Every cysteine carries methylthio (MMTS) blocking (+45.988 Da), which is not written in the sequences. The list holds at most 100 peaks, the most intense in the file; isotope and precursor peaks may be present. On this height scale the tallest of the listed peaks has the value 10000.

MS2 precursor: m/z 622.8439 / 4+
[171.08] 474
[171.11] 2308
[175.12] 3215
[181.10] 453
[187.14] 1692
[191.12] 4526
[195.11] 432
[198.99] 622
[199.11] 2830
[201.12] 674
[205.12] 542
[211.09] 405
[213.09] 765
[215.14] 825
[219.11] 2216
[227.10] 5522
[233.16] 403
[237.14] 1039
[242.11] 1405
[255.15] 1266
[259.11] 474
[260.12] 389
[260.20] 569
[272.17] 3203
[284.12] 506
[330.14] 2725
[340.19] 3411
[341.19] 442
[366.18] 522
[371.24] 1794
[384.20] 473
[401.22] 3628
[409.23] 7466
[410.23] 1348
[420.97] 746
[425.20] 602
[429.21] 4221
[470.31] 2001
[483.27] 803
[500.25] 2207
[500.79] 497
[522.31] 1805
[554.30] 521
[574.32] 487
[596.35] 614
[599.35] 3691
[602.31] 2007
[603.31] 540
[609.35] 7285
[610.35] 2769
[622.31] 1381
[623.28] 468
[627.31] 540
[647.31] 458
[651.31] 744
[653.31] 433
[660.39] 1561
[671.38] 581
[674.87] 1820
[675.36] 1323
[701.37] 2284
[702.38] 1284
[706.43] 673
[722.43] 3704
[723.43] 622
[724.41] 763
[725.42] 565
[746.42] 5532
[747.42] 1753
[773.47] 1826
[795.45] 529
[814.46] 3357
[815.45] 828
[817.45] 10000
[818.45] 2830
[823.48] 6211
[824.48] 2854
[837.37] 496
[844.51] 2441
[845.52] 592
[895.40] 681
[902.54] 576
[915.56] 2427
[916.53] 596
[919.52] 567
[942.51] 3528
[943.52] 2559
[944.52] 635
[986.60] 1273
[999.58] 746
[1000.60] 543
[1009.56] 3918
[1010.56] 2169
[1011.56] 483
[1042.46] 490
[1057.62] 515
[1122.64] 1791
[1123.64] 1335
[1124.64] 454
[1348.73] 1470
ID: FAFVHVLQPTPELWTLSLPHR
Confidence: almost certain, 98%
Alternatives: none
Modifications: none
Formula: C120H178N30O28
Calculated monoisotopic mass: 2487.3427 Da
Intensity explained: 50%
Backbone bonds with an ion: 15 of 20
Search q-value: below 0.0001
From protein: tRNA (adenine(58)-N(1))-methyltransferase catalytic subunit TRM61 (GCD14, P46959)
Residues: 70-90
Species: Saccharomyces cerevisiae
Precursor neutral mass: 2487.346 Da
Identified fragments:
409.23,y3
609.35,y5
823.48,y7
191.12,a2
429.21,int(ELW)
1009.56,y8
722.43,y6
401.22,int(LWT)
942.51,b8
340.19,int(PEL)
814.46,b7
175.12,y1
824.48,y7 isotope
610.35,y5 isotope
943.52,b8 isotope
701.37,b6
219.11,b2
602.31,b5
674.87,y11++
522.31,y4
1122.64,y9
1348.73,y11
410.23,y3 isotope
1123.64,y9 isotope
702.38,b6 isotope
815.45,b7 isotope
483.27,int(FVHV)
944.52,b8 2nd isotope
723.43,y6 isotope
425.20,int(PTPE)
205.12,y3++
627.31,int(PELWT)
603.31,b5 isotope
366.18,b3
574.32,a5
1124.64,y9 2nd isotope
341.19,int(PEL) isotope

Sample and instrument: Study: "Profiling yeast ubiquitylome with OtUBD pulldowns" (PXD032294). Material from Saccharomyces cerevisiae was analysed. Yeast grown in YPD to mid-log phase and lysed by cryogrinding with NEM. Lysate was native or urea-denatured, then pulled down with OtUBD or control resin and eluted with glycine pH 2.5. Proteins were MMTS-alkylated, trypsin-digested and analysed by LC-MS/MS on a Q Exactive. Sample details: material: whole cell lysate, affinity pulldown eluate; medium: YPD; time: mid-exponential phase. The digesting enzyme was trypsin. Analysis was carried out on Q Exactive.